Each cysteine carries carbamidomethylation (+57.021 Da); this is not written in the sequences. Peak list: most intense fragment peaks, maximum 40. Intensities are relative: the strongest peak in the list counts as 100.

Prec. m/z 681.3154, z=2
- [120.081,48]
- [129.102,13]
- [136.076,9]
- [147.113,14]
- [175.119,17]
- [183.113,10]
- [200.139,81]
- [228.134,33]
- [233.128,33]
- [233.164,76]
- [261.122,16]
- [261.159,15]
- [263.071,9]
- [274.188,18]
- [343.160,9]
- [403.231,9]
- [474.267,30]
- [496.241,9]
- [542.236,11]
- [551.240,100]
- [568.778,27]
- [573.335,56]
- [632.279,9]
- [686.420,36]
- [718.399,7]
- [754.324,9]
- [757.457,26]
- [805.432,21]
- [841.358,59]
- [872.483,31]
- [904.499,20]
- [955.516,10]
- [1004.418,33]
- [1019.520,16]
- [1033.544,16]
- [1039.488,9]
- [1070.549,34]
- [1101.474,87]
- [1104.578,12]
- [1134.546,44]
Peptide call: FIPYSEEFSDK (confidence 0.99)
Mods: none
Molecular formula: C64H88N12O21
Theoretical neutral mass: 1360.6187 Da
Precursor mass error: -1.8 ppm
Share of listed intensity explained: 47%
Bond coverage: 6 of 10
Precursor neutral mass: 1360.616 Da
Marked peaks:
- y1 +K, 147.113
- y4 +FSD, 496.241
- y6 +EE, 754.324
- y7 +S, 841.358
- y8 +Y, 1004.418
- y9 +P, 1101.474
- y9(2+), 551.240
- b2 +FI, 261.159
- y1-H2O, 129.102
- y9-H2O(2+), 542.236
- a2, 233.164
- int PY-CO, 233.128
- int PY, 261.122
- imm F, 120.081
- imm Y, 136.076
Probable co-eluting peptide: NLDM[Oxidation]DAIVAEVR, charge 2, m/z 681.34; its peaks: y1 175.119, b2 228.134, y2 274.188, b3 343.160, y3 403.231, y4 474.267, y5 573.335, y6 686.420, y7 757.457, y8 872.483, y9 1019.520, y10 1134.546

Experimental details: Material from Scophthalmus maximus was analysed. Conditions of this sample: material: liver lipid droplets; time: 48 hours post-injection; treatment: PBS injection (control). The digestion used trypsin. Which instrument and fragmentation? Q Exactive HF and HCD.